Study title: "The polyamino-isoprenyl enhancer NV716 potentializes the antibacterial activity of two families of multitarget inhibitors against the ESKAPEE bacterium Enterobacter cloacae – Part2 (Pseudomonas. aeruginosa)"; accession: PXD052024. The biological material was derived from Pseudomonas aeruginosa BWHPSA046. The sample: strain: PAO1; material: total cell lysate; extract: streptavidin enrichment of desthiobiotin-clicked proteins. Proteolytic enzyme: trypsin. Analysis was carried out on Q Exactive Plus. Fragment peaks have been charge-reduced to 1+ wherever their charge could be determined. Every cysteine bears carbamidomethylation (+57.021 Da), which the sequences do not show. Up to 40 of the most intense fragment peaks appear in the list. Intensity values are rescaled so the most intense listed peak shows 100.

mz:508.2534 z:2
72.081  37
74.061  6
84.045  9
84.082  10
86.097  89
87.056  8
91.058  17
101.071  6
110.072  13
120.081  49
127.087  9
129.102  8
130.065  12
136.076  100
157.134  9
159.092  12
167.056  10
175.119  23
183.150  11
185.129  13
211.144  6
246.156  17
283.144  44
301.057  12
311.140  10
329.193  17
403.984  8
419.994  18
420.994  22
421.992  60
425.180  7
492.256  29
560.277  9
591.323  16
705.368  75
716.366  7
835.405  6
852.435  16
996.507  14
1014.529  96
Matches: {"YFNVYGPR": 0.99}
Modifications: none
Formula: C49H66N12O12
Calculated monoisotopic mass: 1014.4923 Da
Mass error: -0.1 ppm
Cleavages seen: 6 of 7
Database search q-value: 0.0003
From protein: ADP-L-glycero-D-manno-heptose-6-epimerase (hldD, Q9HYQ8)
Location: 166-173
Protein's organism: Pseudomonas aeruginosa
Observed mass: 1014.492 Da
Fragment ions: imm Y = 136.076, y6 = 705.368, imm F = 120.081, a2 = 283.144, imm V = 72.081, y4 = 492.256, y1 = 175.119, y3 = 329.193, y5 = 591.323, y7 = 852.435, b2 = 311.140, imm N = 87.056, b3 = 425.180, y7-NH3 = 835.405